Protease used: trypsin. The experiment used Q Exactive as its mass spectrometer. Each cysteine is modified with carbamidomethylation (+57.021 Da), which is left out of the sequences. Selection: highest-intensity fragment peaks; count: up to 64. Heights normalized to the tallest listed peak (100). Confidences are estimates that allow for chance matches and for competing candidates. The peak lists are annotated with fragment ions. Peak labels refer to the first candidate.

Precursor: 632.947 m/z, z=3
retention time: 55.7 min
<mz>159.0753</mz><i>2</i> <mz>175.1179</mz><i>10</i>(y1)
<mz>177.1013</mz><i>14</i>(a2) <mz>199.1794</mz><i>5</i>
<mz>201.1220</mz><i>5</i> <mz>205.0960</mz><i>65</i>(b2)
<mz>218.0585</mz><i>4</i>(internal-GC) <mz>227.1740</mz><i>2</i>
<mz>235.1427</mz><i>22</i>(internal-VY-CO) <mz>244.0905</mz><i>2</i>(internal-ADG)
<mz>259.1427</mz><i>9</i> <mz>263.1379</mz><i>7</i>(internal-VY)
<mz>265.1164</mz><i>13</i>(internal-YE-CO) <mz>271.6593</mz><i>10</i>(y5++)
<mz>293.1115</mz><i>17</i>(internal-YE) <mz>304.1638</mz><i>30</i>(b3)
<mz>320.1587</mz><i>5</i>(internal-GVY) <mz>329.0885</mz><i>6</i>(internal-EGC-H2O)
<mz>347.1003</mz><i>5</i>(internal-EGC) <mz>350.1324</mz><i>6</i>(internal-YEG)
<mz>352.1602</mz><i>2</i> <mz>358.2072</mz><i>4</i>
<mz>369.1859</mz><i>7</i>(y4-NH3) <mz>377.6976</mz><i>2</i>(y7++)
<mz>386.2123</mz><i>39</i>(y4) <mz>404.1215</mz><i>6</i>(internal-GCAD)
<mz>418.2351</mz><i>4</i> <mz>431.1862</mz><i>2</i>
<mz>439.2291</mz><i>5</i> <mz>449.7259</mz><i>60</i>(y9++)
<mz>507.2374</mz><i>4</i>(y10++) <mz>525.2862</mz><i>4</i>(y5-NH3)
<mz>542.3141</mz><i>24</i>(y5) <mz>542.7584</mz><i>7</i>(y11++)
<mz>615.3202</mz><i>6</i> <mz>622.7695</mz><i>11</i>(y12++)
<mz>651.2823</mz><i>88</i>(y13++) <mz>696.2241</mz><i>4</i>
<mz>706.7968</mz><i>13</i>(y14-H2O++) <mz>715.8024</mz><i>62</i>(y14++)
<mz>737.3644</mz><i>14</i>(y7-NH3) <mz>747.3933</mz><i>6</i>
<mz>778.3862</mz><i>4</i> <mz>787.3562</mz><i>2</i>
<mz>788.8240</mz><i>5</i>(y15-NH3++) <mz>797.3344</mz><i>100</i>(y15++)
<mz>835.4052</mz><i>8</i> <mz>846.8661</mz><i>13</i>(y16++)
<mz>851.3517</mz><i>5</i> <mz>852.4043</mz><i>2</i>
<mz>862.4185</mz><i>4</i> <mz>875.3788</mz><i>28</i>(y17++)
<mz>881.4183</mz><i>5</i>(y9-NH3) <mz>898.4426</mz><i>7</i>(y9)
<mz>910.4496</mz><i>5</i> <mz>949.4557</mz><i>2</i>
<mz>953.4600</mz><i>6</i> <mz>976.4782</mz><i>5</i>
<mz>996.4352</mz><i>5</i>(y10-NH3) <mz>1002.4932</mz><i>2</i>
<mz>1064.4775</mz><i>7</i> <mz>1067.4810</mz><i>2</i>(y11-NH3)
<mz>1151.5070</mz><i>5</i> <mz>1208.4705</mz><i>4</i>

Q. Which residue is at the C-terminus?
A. Arginine, i.e. R.

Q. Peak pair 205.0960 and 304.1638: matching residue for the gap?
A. Difference 99.0678, in line with valine (V) (residue mass 99.0684).

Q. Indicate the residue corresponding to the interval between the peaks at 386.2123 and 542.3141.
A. Between the peaks lies a gap of 156.1018, matching arginine (R), for which the residue mass is 156.1011.

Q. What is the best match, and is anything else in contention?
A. FGVYEGCADGSPDRPGGR
Confidence: 99%

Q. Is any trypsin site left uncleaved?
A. No missed sites.